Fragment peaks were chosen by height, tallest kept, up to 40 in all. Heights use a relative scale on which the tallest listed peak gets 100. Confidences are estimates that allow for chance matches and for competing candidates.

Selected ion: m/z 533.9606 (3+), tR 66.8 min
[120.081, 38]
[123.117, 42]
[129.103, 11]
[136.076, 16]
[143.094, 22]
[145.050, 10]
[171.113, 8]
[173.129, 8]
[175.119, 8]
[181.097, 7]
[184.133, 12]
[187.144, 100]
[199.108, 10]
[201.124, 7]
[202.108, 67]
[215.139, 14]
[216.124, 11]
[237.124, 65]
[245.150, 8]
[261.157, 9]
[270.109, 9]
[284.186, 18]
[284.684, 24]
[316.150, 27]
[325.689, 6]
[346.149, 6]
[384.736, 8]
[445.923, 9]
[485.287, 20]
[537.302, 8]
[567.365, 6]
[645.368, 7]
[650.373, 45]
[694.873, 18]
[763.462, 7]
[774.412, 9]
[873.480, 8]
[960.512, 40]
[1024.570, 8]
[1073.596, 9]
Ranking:
1. TYPTLNFLPHQLR 0.60
Assigned peaks: F immonium at 120.081 | Y immonium at 136.076 | y1+ at 175.119 | a2+ at 237.124 | y5++ at 325.689 | y11+++ at 445.923 | y5+ at 650.373 | y6+ at 763.462 | y8+ at 1024.570

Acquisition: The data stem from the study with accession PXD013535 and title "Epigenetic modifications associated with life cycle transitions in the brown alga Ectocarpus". Sample organism: Ectocarpus siliculosus. Sample conditions: strain: Ec32; material: histones from isolated nuclei; extract: acid-extracted histones, SDS-PAGE gel band, protease digest. Enzymatic digestion was performed using trypsin. Spectra were acquired by HCD fragmentation; the instrument was Q Exactive HF-X.